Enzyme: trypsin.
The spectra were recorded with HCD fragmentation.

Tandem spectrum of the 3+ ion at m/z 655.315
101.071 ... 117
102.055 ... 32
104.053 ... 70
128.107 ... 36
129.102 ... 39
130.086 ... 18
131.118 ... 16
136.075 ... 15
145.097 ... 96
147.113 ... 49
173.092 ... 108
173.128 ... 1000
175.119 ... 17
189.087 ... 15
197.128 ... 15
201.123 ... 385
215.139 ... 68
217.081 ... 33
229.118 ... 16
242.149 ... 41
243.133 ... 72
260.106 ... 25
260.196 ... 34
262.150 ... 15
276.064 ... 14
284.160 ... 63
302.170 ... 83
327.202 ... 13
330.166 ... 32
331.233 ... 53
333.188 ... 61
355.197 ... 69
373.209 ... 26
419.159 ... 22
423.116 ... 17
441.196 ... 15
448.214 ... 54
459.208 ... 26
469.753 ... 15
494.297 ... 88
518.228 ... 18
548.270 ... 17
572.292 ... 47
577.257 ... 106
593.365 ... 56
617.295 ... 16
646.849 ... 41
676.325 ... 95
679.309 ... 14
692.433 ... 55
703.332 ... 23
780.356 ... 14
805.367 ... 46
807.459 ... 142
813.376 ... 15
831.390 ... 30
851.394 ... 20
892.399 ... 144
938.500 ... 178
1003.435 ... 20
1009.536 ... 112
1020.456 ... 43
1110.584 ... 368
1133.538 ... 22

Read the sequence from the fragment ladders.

The neutral mass is 1962.923 Da for the 3+ precursor at m/z 655.315.

y ions, from the C-terminus, starting at water plus a proton (19.018):
y1 175.119: +156.101 = R
y2 262.150: +87.031 = S
y3 333.188: +71.038 = A
y4 448.214: +115.026 = D
y5 577.257: +129.043 = E
y6 676.325: +99.068 = V
y7 805.367: +129.042 = E
y8 892.399: +87.032 = S
y9 1020.456: +128.057 = Q
y10 1133.538: +113.082 = L/I
The last y ion falls 830.39 short of MH+, which corresponds to an open gap

b ladder, starting at 1.007 for a proton, read from the N-terminus:
b2 243.133: +242.126 = possibly E + L/I, or K + N
b4 459.208: +216.075 = possibly D + T, or E + S
b5 572.292: +113.084 = L/I
b6 703.332: +131.040 = M
b7 831.390: +128.058 = Q

What the steps support is [gap 242.126][gap 216.075]LMQLQSEVEDASR; they leave the rest open. L stands for leucine or isoleucine, which have the same mass.

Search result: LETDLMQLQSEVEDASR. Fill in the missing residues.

LE weighs 242.127, for the gap of 242.126.
TD weighs 216.075, for the gap of 216.075.
Peptide mass: 1962.920 Da (calculated).

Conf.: near certain
Identified fragments: 175.119: y1 | 262.150: y2 | 333.188: y3 | 448.214: y4 | 577.257: y5 | 676.325: y6 | 805.367: y7 | 892.399: y8 | 1020.456: y9 | 1133.538: y10 | 243.133: b2 | 459.208: b4 | 572.292: b5 | 703.332: b6 | 831.390: b7 | 1003.435: y9-17 | 441.196: b4-18 | 813.376: b7-18 | 215.139: a2 | 330.166: int. TDL | 101.071: imm Q | 102.055: imm E | 104.053: imm M